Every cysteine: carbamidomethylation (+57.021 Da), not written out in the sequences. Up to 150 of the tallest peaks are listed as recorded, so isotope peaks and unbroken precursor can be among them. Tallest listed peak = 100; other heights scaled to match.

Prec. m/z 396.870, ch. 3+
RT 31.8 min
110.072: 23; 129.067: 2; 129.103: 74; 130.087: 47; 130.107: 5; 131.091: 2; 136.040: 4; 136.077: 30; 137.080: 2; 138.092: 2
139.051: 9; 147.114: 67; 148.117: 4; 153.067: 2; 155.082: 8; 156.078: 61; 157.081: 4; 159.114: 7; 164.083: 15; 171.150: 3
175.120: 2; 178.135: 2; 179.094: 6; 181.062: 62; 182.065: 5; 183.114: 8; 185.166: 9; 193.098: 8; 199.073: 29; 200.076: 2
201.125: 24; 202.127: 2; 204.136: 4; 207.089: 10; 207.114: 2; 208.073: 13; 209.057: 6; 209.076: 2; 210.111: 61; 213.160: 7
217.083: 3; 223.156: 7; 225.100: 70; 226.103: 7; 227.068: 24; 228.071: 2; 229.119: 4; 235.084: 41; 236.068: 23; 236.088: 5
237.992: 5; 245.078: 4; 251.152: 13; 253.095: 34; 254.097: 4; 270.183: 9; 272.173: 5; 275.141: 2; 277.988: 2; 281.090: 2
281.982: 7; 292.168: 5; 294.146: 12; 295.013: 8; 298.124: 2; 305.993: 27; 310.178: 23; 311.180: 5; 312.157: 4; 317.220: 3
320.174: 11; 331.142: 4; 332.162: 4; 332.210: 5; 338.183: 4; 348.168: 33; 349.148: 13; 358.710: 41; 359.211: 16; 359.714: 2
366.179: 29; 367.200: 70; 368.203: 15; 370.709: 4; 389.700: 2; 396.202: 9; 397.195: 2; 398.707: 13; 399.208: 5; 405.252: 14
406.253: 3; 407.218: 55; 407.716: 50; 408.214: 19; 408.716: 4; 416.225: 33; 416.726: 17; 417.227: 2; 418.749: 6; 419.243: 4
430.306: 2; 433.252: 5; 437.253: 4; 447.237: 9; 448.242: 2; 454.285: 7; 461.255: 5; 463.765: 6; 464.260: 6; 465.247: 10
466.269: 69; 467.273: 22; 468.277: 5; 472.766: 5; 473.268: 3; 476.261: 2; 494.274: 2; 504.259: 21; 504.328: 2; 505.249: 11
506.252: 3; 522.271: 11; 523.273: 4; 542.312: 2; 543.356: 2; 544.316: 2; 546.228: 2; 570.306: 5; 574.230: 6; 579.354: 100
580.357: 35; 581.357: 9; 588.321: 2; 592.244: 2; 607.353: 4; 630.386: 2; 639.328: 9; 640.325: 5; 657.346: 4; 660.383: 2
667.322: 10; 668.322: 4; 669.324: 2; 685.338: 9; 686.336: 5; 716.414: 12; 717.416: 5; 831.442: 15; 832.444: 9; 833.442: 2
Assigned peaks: 110.072 Imm-H, 129.103 y1-H2O, 130.087 y1-NH3, 130.107 y1-H2O 13C, 131.091 y1-NH3 13C, 136.077 Imm-Y, 137.080 Imm-Y 13C, 147.114 y1, 148.117 y1 13C, 217.083 a2, 227.068 b2-H2O, 228.071 b2-H2O 13C, 245.078 b2, 270.183 internal LVG, 292.168 y2-H2O, 310.178 y2, 311.180 y2 13C, 358.710 y6^2, 359.211 y6^2 13C, 359.714 y6^2 13C2, 366.179 internal LN[Deamidated]H, 367.200 y3, 368.203 y3 13C, 416.225 y7^2, 416.726 y7^2 13C, 417.227 y7^2 13C2, 465.247 internal N[Deamidated]HLV, 466.269 y4, 467.273 y4 13C, 468.277 y4 13C2, 472.766 y8^2, 473.268 y8^2 13C, 579.354 y5, 580.357 y5 13C, 581.357 y5 13C2, 592.244 b5-H2O, 716.414 y6, 717.416 y6 13C, 831.442 y7, 832.444 y7 13C, 833.442 y7 13C2
Suggested sequence: EDLN[Deamidated]HLVGYK (99%)
Formula: C53H81N13O18
Monoisotopic mass: 1187.5823 Da
Organism: Homo sapiens
Measured neutral mass: 1187.588 Da
Stretches of unproven order: E1-D2

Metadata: Sample from Homo sapiens. Protease for the digest: trypsin. Fragmentation was done with HCD.